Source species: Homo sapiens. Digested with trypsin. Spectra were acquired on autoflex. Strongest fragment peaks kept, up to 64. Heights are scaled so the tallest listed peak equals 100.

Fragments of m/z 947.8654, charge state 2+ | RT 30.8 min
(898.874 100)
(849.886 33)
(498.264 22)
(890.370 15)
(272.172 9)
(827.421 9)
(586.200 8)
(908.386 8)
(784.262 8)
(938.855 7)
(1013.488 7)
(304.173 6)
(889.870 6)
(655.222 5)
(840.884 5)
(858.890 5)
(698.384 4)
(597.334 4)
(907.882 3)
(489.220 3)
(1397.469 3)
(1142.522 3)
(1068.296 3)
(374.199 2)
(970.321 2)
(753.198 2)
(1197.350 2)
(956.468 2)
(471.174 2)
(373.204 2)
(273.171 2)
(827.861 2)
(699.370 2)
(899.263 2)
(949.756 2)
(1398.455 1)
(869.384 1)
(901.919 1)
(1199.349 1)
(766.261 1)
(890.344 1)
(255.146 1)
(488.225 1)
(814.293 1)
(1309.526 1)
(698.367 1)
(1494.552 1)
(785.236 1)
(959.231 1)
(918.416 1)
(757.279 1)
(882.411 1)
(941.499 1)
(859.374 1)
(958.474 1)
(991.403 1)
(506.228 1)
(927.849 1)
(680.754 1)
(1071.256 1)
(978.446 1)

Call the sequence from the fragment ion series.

The precursor at m/z 947.8654, charge 2+, has a neutral mass of 1893.716 Da.

y ions in order from the C-terminus, measured from water plus a proton (19.018):
y2 272.172: +253.154 = maybe P + R; order not shown
y4 498.264: +226.092 = maybe E + P; order not shown
y5 597.334: +99.070 = V
y6 698.384: +101.050 = T
y7 827.421: +129.037 = E
y8 956.468: +129.047 = E
y9 1013.488: +57.020 = G
y10 1142.522: +129.034 = E
y11 1309.526: +167.004 = S(+79.97)
Mass difference, last y ion to MH+: 585.20 = a stretch of undetermined residues

b series from the N-terminal end, starting value H+ (1.007):
b2 304.173: +303.166 = maybe F + R; order not shown
b3 471.174: +167.001 = S(+79.97)
b4 586.200: +115.026 = D
b5 753.198: +166.998 = S(+79.97)
b 1068.296: +315.098 = a stretch of undetermined residues
b 1197.350: +129.054 = E
b 1397.469: +200.119 = maybe L/I + S, or T + V; order not shown

Together the steps give <303.166>S[+79.9663]DS[+79.9663]EGEETV<226.092><253.154>, with each open stretch written as its mass.

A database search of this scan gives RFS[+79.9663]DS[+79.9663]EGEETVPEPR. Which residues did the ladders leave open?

303.166 = RF (calculated 303.170)
226.092 = PE (calculated 226.095)
253.154 = PR (calculated 253.154)
The whole peptide comes to 1893.718 Da, against 1893.716 measured.

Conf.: secure, 99%
Peak annotations: 255.146: y2-NH3, 272.172: y2, 304.173: b2, 373.204: b3-H3PO4, 471.174: b3, 488.225: b4-H3PO4, 498.264: y4, 586.200: b4, 597.334: y5, 655.222: b5-H3PO4, 698.384: y6, 753.198: b5, 784.262: b6-H3PO4, 827.421: y7, 898.874: prec-H3PO4^2, 938.855: prec-H2O^2, 956.468: y8, 970.321: b8-H3PO4, 1013.488: y9, 1068.296: b8, 1142.522: y10, 1197.350: b9, 1309.526: y11, 1397.469: b11